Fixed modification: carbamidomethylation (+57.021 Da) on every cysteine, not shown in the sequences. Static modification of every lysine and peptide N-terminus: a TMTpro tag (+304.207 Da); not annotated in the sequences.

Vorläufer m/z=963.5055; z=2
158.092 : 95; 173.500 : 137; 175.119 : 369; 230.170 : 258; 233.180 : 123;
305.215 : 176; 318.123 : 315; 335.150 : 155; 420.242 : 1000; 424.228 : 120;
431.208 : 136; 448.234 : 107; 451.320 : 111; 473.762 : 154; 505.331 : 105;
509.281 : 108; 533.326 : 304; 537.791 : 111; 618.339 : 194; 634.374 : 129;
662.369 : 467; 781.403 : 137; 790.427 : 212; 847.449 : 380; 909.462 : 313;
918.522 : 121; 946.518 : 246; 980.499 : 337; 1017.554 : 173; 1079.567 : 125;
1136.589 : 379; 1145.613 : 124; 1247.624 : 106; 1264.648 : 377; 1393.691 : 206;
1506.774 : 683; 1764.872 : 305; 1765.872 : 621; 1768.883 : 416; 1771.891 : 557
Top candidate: DLEQGVAGAYGLLCR
Match confidence: 0.99
Modifications: only the fixed ones
Formula: C77[13C]7H137N21[15N]2O26S
Intensity explained: 71%
Precursor neutral mass: 1924.996 Da
Order not fixed by the main ion series: G8-A9, G11-L12
Matched peaks:
175.119 y1+ +R
335.150 y2+ +C
448.234 y3+ +L
618.339 y5+ +GL
781.403 y6+ +Y
909.462 y8+ +GA
980.499 y9+ +A
1079.567 y10+ +V
1136.589 y11+ +G
1264.648 y12+ +Q
1393.691 y13+ +E
1506.774 y14+ +L
420.242 b1+ +D
533.326 b2+ +L
662.369 b3+ +E
790.427 b4+ +Q
847.449 b5+ +G
946.518 b6+ +V
1017.554 b7+ +A
1145.613 b9+ +GA
158.092 y1-NH3+
318.123 y2-NH3+
431.208 y3-NH3+
1247.624 y12-NH3+
505.331 a2+
634.374 a3+
918.522 a6+
305.215 tag ion

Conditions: Sample source (organism): Rattus norvegicus. Proteins were subjected to digestion with trypsin. Acquisition: HCD on Orbitrap Fusion.